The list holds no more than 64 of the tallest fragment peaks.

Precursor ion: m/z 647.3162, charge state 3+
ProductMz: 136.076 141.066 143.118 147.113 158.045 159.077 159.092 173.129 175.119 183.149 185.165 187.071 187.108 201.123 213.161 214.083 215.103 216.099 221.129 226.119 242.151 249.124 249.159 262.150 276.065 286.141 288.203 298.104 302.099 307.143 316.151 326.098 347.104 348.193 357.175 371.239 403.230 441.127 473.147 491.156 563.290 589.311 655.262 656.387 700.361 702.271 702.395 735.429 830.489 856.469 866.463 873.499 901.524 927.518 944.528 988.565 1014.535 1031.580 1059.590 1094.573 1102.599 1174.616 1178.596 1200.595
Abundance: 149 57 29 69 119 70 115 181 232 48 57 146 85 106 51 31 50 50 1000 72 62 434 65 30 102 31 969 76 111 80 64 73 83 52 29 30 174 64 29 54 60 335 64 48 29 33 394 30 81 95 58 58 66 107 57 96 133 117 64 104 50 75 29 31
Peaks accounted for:
mz,ion
175.12,y1 +R
288.20,y2 +I
403.23,y3 +D
589.31,y4 +W
702.40,y5 +L
873.50,y6 +K[Carbamyl]
944.53,y7 +A
1102.60,y9 +AS
249.12,b2 +TF
348.19,b3 +V
563.29,b6 +SGA
856.47,y6-NH3
927.52,y7-NH3
1014.54,y8-NH3
1200.60,y10-NH3
221.13,a2
141.07,int. AS-H2O
159.08,int. AS
187.07,int. DA
187.11,int. VS
216.10,int. SGA
276.07,int. C[Carbamidomethyl]D
347.10,int. AC[Carbamidomethyl]D
159.09,imm(W)
Peptide candidates:
  TFVSGAC[Carbamidomethyl]DASAK[Carbamyl]LWDIR [90%]
Modifications: carbamidomethylation on C7 and carbamylation on K12; Calculated mass: 1938.9258 Da; Precursor mass error: +0.5 ppm; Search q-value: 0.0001; Protein match: Guanine nucleotide-binding protein subunit beta (DPMN_124226, A0A9D4GV91); Organism: Dreissena polymorpha; Residues the ladder does not order: T1-F2, S4-A6, C7-D8, A9-S10

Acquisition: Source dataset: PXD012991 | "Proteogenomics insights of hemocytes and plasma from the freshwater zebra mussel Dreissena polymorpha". The origin of the sample is Dreissena polymorpha. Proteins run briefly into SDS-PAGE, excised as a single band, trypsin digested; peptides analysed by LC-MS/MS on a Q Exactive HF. Digestion protease: trypsin.